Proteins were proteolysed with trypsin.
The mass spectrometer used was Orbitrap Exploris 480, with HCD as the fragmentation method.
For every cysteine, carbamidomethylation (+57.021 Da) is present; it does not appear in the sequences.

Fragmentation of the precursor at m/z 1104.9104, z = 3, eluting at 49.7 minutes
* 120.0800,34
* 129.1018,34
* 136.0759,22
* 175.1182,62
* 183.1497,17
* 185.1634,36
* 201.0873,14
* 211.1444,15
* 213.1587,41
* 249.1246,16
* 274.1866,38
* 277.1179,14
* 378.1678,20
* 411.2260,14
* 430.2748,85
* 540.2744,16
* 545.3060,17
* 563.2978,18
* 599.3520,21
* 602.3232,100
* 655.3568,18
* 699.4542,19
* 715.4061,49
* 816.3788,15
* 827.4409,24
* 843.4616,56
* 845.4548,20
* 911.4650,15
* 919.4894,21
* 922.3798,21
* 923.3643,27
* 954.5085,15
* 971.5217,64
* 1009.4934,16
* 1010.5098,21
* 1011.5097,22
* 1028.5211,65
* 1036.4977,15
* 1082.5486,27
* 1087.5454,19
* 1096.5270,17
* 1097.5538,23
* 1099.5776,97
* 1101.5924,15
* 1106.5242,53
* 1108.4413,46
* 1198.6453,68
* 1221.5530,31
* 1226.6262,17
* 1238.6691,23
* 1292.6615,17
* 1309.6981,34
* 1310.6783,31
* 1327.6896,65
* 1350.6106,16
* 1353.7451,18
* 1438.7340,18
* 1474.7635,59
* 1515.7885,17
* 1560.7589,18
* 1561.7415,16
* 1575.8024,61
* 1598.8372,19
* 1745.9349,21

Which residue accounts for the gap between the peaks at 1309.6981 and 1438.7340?
The spacing of 129.0359 matches glutamate (E), whose residue mass is 129.0426.

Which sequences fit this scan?
* LVLEKDESNPLAEEGLTFEVQQQLGDGVVR 99%

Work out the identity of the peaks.
602.3232 = y6; 1099.5776 = y10; 430.2748 = y4; 1198.6453 = y11; 1327.6896 = y12; 1028.5211 = b9; 971.5217 = y9; 175.1182 = y1; 1575.8024 = y14; 1474.7635 = y13; 843.4616 = y8; 715.4061 = y7; 213.1587 = b2; 274.1866 = y2; 185.1634 = a2; 1309.6981 = b12; 120.0800 = F immonium; 1310.6783 = y12-NH3; 1082.5486 = y10-NH3; 827.4409 = b7; 1238.6691 = b11; 1011.5097 = b9-H2O 13C; 1010.5098 = b9-H2O; 1438.7340 = b13; 563.2978 = b10 2+; 655.3568 = b12 2+; 1226.6262 = b22-H2O 2+; 545.3060 = y5; 1292.6615 = b12-NH3; 183.1497 = internal-PL-CO; 249.1246 = internal-TF; 954.5085 = y9-NH3; 211.1444 = internal-PL; 911.4650 = b17-NH3 2+; 201.0873 = internal-AE; 277.1179 = internal-FE

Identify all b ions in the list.
b2, b7, b9, b10, b11, b12 and b13.

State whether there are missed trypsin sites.
The enzyme failed to cut after K5, giving a count of 1.

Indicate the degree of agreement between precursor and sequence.
Since the calculated m/z is 1104.9034, the error works out to +6.3 ppm.